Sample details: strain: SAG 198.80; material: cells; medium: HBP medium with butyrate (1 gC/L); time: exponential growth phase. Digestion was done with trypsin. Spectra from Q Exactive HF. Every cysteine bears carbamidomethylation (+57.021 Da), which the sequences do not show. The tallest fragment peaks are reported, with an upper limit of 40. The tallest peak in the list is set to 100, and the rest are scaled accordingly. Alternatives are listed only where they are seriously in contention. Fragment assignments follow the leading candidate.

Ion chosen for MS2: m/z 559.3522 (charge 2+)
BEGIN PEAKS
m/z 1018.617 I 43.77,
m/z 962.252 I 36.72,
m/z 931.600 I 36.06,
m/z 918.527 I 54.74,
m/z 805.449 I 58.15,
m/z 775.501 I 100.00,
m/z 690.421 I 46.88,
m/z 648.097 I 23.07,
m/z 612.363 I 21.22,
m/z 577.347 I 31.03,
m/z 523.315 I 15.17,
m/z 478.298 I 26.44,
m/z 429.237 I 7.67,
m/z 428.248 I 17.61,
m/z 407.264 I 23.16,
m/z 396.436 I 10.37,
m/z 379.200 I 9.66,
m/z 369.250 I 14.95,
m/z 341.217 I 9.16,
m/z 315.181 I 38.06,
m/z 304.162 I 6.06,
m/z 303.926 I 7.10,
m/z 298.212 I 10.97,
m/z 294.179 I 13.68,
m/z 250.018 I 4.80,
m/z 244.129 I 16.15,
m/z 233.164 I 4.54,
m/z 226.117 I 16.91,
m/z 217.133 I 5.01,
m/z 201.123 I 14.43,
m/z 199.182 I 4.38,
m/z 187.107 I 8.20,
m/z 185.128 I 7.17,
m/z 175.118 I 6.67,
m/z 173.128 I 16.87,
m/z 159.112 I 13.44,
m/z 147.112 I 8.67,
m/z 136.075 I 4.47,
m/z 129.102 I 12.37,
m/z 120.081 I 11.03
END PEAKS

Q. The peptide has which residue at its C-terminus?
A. Lysine, written K.

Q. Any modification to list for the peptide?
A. No, nothing to report.

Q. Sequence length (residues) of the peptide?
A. Residues: 11.

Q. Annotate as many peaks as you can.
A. 147.112 is y1 +K, 294.179 is y2 +F, 407.264 is y3 +L, 478.298 is y4 +A, 775.501 is y7 +ALL, 931.600 is y9 +GV, 1018.617 is y10 +S, 187.107 is b2 +VS, 244.129 is b3 +G, 129.102 is y1-H2O, 226.117 is b3-H2O, 159.112 is a2, 298.212 is int ALL, 341.217 is int GVAL, 369.250 is int ALLA, 120.081 is imm F

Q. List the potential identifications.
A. VSGVALLALFK (0.99)

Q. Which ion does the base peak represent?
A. The peak at m/z 775.501 is y7: the last 7 residues (ALLALFK), charge 1+.

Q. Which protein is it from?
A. 40S ribosomal protein S23 (PPAR00522_LOCUS13621, A0A7S0V388, Polytomella parva), residues 124 to 134.

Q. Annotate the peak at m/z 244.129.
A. The ion observed at m/z 244.129 is b3. It represents the first 3 residues (VSG), charge 1+.